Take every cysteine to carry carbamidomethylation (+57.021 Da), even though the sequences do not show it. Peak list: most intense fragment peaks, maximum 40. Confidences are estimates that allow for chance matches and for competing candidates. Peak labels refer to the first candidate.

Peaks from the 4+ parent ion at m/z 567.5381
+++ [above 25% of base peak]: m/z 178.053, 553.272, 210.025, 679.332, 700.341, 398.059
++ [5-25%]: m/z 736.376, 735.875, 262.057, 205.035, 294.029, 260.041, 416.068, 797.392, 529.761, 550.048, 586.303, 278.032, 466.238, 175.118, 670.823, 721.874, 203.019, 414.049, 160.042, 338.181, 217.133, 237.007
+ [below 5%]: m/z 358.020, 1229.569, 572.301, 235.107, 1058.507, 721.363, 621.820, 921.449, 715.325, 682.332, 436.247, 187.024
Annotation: 175.118 is y1; 235.107 is int FS; 338.181 is y2; 466.238 is y3; 529.761 is b9(2+); 553.272 is y4; 586.303 is b10(2+); 621.820 is b11(2+); 670.823 is b12-NH3(2+); 679.332 is b12(2+); 682.332 is y5-H2O; 700.341 is y5; 735.875 is b13(2+); 736.376 is b13(2+) iso1; 797.392 is y6; 921.449 is b8; 1058.507 is b9
Proposed sequence: KTFEMGLNHIADLPFSQYR
Estimated confidence: 0.99
Elemental formula: C103H155N27O29S | Share of listed intensity explained: 43% | Species: Caenorhabditis elegans | Order not fixed by the main ion series: K1-N8

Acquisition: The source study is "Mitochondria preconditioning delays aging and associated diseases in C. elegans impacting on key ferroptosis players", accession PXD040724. This sample is of Caenorhabditis elegans origin. Sample conditions: material: whole worms; extract: tryptic digest of worm lysate. The proteins had been digested by trypsin. The spectra were recorded on Q Exactive.